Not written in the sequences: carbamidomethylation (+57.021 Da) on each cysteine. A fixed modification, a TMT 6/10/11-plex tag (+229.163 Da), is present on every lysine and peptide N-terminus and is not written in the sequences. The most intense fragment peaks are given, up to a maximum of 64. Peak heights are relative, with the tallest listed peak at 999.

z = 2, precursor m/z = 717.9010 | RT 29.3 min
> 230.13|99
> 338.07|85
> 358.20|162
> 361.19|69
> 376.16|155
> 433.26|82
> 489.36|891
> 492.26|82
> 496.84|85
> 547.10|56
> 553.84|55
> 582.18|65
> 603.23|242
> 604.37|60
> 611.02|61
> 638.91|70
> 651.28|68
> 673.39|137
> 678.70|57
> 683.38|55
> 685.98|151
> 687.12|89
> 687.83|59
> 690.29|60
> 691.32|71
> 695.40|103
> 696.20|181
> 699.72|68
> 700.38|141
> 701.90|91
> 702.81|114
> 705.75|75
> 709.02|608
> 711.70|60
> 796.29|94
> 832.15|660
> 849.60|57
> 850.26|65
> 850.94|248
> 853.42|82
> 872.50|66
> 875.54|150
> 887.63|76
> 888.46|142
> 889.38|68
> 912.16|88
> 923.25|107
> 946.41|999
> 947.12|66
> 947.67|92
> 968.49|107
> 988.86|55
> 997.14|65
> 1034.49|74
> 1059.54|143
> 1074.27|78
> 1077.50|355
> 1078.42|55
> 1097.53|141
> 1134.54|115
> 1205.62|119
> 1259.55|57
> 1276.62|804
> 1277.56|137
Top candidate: AGMNPMDLK, probability 0.99
Modifications: only the fixed ones
Formula: C56[13C]8H109N13[15N]2O17S2
Intensity explained: 46%
Bonds covered: 6 of 8
Termini: one end was not made by the enzyme
Stretches of unproven order: M3-N4, M6-D7
Peak labels: 358.20 is b2, 376.16 is y1, 489.36 is y2, 603.23 is b4, 683.38 is b5-NH3, 700.38 is b5, 709.02 is precursor-H2O^2, 832.15 is y5, 946.41 is y6 or b7, 1059.54 is b8, 1077.50 is y7, 1078.42 is y7 isotope, 1134.54 is y8

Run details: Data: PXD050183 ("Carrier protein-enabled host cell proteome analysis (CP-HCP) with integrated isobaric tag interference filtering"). This sample is of Escherichia coli origin. Experimental condition: strain: DH5-alpha; material: cell lysate digest; medium: LB broth. Proteins were cut into peptides with trypsin. Mass spectrometer Orbitrap Fusion, fragmentation CID. Low-resolution MS/MS; allow 0.5 m/z on fragment masses.